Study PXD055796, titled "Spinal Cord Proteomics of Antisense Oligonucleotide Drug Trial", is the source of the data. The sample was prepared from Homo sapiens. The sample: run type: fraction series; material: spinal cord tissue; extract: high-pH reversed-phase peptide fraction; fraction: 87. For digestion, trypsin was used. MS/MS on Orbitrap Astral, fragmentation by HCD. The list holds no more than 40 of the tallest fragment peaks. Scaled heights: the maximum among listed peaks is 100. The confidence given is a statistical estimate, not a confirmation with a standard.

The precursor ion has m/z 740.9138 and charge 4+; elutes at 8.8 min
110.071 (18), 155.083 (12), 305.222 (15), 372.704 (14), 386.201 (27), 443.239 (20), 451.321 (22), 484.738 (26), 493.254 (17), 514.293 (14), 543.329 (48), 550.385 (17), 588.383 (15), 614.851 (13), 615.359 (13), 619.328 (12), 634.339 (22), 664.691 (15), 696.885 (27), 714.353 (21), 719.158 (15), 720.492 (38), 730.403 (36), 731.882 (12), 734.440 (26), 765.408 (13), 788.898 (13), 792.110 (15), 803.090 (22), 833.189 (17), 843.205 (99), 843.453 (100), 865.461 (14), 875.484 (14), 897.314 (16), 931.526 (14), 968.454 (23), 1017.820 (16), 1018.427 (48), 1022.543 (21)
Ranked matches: {"[TMTpro]-AEEHRGLLSIRYPM[Oxidation]EHGIVK[TMTpro] with an M+1 precursor": "25%", "[TMTpro]-AEEHR[Deamidated]GLLSIRYPM[Oxidation]EHGIVK[TMTpro]": "10%"}
Either deamidation, or the instrument picked a heavier isotope.
Precursor neutral mass: 2959.626 Da (M+1 peak)
Fragment ions for the first candidate: y4+ 720.492; b4++ 386.201; y1+ 451.321; b3+ 634.339; H immonium 110.071; y2+ 550.385; y12++ 875.484